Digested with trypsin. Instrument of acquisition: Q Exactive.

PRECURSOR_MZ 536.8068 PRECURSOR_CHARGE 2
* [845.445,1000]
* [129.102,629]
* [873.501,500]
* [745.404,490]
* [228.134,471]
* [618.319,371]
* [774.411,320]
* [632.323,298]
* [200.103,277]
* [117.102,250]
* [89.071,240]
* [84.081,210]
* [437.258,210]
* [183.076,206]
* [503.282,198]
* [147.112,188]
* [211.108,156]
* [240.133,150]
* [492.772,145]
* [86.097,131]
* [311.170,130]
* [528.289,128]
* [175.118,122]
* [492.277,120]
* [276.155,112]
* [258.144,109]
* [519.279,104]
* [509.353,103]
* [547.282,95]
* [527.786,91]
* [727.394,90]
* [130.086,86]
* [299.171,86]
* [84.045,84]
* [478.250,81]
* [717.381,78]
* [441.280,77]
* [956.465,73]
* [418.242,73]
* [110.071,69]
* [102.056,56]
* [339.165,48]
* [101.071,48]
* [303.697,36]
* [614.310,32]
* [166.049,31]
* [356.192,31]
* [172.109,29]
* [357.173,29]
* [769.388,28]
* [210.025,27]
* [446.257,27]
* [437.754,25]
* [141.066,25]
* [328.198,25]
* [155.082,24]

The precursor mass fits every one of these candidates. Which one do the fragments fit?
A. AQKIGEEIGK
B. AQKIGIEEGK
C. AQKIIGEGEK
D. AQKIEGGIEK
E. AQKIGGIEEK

D, peptide AQKIEGGIEK. Ion matches (b and y): 9 for A, 8 for B, 9 for C, 11 for D and 9 for E.

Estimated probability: 90%
Peak labels:
m/z 147.112: y1
m/z 276.155: y2
m/z 446.257: y4
m/z 503.282: y5
m/z 632.323: y6
m/z 745.404: y7
m/z 873.501: y8
m/z 437.258: y8++
m/z 200.103: b2
m/z 328.198: b3
m/z 441.280: b4
m/z 129.102: y1-H2O
m/z 130.086: y1-NH3
m/z 258.144: y2-H2O
m/z 614.310: y6-H2O
m/z 727.394: y7-H2O
m/z 492.277: y9-H2O++
m/z 492.772: y9-NH3++
m/z 183.076: b2-NH3
m/z 311.170: b3-NH3
m/z 172.109: a2
m/z 528.289: p-NH3++
m/z 357.173: internal-IEGG
m/z 84.045: immonium E-H2O
m/z 84.081: immonium K-NH3
m/z 86.097: immonium L/I
m/z 101.071: immonium Q
m/z 102.056: immonium E
Probably co-isolated: VQAGVAETAAR (2+), giving y1 175.118, b2 228.134, b3 299.171, b4 356.192, y4 418.242, y5 547.282, y6 618.319, y8 774.411, y9 845.445